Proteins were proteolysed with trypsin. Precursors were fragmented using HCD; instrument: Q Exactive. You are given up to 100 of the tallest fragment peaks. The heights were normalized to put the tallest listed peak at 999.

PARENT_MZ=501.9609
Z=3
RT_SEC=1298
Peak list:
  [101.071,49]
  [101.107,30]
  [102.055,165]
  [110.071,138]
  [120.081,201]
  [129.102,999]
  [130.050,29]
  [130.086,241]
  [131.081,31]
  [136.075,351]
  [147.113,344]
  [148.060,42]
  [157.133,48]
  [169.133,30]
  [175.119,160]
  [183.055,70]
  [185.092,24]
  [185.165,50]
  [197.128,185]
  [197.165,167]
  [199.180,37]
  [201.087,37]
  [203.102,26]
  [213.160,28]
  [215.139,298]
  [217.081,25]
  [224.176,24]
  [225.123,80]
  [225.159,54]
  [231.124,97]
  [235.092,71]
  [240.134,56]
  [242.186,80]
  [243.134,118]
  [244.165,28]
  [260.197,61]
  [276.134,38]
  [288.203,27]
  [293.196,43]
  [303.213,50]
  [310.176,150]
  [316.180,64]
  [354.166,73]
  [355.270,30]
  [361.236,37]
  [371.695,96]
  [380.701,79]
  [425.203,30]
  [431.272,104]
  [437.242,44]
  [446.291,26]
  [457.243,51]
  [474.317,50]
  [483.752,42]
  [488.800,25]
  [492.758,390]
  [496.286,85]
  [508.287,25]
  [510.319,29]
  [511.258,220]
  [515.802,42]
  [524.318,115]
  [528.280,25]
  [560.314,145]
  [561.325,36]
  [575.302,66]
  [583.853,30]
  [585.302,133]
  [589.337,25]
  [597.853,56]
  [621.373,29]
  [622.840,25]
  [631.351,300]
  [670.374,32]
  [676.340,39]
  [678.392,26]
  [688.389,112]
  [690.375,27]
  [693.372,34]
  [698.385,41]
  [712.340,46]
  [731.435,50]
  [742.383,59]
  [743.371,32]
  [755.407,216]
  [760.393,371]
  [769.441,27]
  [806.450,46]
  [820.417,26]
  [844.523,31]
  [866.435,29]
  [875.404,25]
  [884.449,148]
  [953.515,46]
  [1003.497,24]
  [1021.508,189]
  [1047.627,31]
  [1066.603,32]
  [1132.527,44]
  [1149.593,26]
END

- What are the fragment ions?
  129.10 is y1-H2O, 136.08 is immonium Y, 147.11 is y1, 130.09 is y1-NH3, 511.26 is y9^2, 755.41 is y7, 120.08 is immonium F, 1021.51 is y9, 102.06 is immonium E, 310.18 is y2, 884.45 is y8, 110.07 is immonium H, 585.30 is y5, 524.32 is b10^2, 688.39 is y12^2, 496.29 is precursor-NH3^3, 242.19 is b2, 575.30 is y10^2, 597.85 is b11^2, 225.16 is b2-NH3, 457.24 is y3, 515.80 is b10-NH3^2, 698.39 is y6, 276.13 is int GAF, 670.37 is b12-H2O^2, 1047.63 is b10, 169.13 is b3-H2O^2, 355.27 is b3, 101.11 is a1, 866.44 is y8-H2O, 1149.59 is y10, 528.28 is y4, 589.34 is b11-NH3^2, 508.29 is int LKHE, 622.84 is y11-H2O^2, 488.80 is b9^2, 1003.50 is y9-H2O, 224.18 is b2-H2O

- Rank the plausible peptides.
  KILKHEGLGAFYK
P(correct): 99%
Not ruled out: -

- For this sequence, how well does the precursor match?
  Error in ppm: 0.0 (calculated m/z 501.9609).

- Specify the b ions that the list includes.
  b2, b3, b9, b10 and b11.

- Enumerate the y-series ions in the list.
  y1, y2, y3, y4, y5, y6, y7, y8, y9, y10 and y12.